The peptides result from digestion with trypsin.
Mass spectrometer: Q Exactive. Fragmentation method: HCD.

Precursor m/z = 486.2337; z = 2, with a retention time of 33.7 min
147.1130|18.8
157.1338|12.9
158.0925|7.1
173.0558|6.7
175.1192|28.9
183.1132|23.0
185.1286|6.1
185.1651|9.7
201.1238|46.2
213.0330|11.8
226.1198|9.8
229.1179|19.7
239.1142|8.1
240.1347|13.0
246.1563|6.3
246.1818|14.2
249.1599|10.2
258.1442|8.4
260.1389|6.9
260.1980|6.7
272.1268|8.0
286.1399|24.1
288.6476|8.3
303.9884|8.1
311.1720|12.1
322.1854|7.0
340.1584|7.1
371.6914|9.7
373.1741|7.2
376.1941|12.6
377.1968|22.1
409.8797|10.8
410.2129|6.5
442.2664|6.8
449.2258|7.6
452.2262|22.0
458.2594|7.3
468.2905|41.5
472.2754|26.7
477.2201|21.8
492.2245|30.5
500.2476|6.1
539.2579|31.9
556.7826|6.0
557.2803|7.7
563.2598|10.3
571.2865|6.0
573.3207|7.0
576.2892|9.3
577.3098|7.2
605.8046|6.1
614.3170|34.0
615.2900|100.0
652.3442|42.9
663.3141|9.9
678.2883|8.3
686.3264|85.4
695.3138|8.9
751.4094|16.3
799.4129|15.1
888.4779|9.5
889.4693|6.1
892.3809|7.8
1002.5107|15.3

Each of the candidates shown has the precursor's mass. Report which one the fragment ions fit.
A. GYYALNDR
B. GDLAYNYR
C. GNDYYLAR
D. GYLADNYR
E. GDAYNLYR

B (GDLAYNYR). b and y ions that find a matching peak: 2 for A, 7 for B, 2 for C, 3 for D and 3 for E.

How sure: 0.99
Ions assigned:
y4 615.2900
y5 686.3264
y1 175.1192
b3 286.1399
y3 452.2262
y6 799.4129
a3 258.1442
y1-17 158.0925
b2 173.0558
Probably co-isolated: DIRDYNDADMAR (3+, m/z 485.55): b2 229.1179, y2 246.1563, y3 377.1968, y4 492.2245, b4 500.2476, y5 563.2598, b5 663.3141, y6 678.2883, b7 892.3809